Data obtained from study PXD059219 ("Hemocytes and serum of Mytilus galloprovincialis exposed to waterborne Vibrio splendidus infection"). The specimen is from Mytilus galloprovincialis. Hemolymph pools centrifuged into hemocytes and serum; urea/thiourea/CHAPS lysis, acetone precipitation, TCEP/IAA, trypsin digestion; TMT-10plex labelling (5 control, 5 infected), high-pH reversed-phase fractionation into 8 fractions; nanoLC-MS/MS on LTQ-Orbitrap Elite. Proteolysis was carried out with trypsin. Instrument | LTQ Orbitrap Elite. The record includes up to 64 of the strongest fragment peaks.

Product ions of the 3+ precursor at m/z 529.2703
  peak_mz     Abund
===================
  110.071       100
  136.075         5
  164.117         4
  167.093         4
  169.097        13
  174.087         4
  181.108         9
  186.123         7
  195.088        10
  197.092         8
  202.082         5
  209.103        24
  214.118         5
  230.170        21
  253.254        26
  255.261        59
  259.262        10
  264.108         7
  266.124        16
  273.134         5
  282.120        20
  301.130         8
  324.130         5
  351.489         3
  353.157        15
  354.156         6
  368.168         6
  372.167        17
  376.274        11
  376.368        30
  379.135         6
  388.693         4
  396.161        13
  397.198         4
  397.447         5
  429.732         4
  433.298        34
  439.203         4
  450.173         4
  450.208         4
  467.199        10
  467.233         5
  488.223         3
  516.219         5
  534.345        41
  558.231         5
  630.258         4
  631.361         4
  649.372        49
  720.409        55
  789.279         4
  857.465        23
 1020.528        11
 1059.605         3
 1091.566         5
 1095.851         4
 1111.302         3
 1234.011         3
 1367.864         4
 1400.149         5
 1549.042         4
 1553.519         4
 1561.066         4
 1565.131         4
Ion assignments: 376.274 y(1), 433.298 y(2), 534.345 y(3), 649.372 y(4), 720.409 y(5), 857.465 y(6), 1020.528 y(7), 1091.566 y(8), 214.118 b(2), 631.361 y(4)-H2O, 197.092 b(2)-NH3, 186.123 a(2), 167.093 internal GH-CO, 174.087 internal NS-CO, 181.108 internal HA-CO, 195.088 internal GH, 202.082 internal NS, 209.103 internal HA, 264.108 internal SGH-H2O, 266.124 internal GHA, 273.134 internal YH-CO, 282.120 internal SGH, 301.130 internal YH, 324.130 internal HAD, 353.157 internal SGHA, 372.167 internal HAY, 396.161 internal NSGH, 110.071 imm H, 136.075 imm Y, 230.170 tag ion
Suggested sequence: VNSGHAYHADTGK[TMT6plex] 0.99
Modified residues: a TMT 6/10/11-plex tag on K13; Molecular formula: C65[13C]4H105N20[15N]O22; Theoretical neutral mass: 1584.7848 Da; Mass error: +2.7 ppm; Share of listed intensity explained: 67%; Neutral mass: 1584.789 Da